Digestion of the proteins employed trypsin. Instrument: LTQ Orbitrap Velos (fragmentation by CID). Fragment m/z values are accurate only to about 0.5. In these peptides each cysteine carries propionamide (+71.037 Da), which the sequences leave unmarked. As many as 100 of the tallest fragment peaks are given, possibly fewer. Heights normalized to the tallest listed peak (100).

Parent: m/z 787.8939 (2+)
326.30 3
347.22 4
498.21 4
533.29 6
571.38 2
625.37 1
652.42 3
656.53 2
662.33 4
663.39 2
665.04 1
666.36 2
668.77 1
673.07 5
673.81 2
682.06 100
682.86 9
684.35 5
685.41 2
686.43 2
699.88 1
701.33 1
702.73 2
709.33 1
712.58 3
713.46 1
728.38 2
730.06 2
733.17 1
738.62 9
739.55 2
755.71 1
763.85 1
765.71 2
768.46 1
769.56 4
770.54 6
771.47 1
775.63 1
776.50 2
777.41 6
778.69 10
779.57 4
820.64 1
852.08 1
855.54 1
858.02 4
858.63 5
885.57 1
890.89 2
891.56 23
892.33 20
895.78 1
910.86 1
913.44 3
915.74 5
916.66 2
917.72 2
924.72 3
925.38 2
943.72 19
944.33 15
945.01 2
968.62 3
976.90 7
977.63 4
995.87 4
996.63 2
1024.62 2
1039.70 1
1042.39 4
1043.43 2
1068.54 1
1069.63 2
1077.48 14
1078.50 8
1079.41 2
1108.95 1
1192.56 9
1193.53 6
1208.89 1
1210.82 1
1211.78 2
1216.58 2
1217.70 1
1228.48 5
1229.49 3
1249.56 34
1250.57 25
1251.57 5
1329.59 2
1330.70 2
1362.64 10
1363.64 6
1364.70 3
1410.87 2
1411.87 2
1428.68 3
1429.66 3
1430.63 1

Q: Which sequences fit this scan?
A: VLIGDWNDEWTVK (prob. 99%)

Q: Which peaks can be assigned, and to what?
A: 347.22 [y3] | 533.29 [y4] | 662.33 [y5] | 777.41 [y6] | 891.56 [y7] | 1077.48 [y8] | 1192.56 [y9] | 1249.56 [y10] | 1362.64 [y11] | 682.06 [y11^2] | 738.62 [y12^2] | 326.30 [b3] | 498.21 [b5] | 684.35 [b6] | 913.44 [b8] | 1042.39 [b9] | 1228.48 [b10] | 1428.68 [b12] | 666.36 [b6-H2O] | 778.69 [parent-H2O^2] | 663.39 [y5 M+1] | 685.41 [b6 M+1] | 1043.43 [b9 M+1] | 1078.50 [y8 M+1] | 1193.53 [y9 M+1] | 1229.49 [b10 M+1] | 1250.57 [y10 M+1] | 1363.64 [y11 M+1] | 1429.66 [b12 M+1]

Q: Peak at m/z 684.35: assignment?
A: It is b6 at m/z 684.35: the first 6 residues (VLIGDW), charge 1+.

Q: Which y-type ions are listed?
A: y3, y4, y5, y6, y7, y8, y9, y10, y11 and y12.

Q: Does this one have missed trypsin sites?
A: None were missed.

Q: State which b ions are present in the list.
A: b3, b5, b6, b8, b9, b10 and b12.